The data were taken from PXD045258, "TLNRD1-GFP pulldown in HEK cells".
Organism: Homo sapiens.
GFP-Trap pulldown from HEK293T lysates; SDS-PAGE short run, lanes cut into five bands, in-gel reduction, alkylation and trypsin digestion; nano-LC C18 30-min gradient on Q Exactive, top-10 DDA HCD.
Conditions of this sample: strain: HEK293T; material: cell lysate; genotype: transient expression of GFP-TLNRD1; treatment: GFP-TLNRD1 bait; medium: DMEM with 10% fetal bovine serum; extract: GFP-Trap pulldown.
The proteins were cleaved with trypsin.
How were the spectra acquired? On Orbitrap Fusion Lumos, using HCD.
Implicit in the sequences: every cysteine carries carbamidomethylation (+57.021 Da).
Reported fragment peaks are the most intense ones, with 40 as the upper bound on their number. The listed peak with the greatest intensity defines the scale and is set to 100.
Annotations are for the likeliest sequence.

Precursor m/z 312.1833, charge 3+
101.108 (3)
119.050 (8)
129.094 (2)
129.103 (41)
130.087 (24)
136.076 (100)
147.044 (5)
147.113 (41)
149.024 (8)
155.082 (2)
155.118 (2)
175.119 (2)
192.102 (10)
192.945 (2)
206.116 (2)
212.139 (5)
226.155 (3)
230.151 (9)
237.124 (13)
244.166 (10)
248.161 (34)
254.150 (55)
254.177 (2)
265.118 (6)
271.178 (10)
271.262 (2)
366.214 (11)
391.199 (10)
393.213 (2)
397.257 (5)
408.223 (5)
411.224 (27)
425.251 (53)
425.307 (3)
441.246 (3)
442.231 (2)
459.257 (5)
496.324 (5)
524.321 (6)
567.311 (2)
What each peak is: 101.108 = Imm-K, 129.103 = y1-H2O, 130.087 = y1-NH3, 136.076 = Imm-Y, 147.113 = y1, 155.082 = int PG, 206.116 = y3++, 230.151 = y2-H2O, 237.124 = int YT-CO, 248.161 = y2, 254.150 = b2-NH3, 265.118 = int YT, 271.178 = b2, 393.213 = y3-H2O, 397.257 = a4, 408.223 = b4-NH3, 411.224 = y3, 425.251 = b4, 496.324 = a5, 524.321 = b5, 567.311 = y5
Assignment: NK(+28.03)PGVYTK
Posterior probability: 0.90
Calculated mass: 933.5284 Da
Share of listed intensity explained: 83%
Bond coverage: 6 of 7
Observed mass: 933.528 Da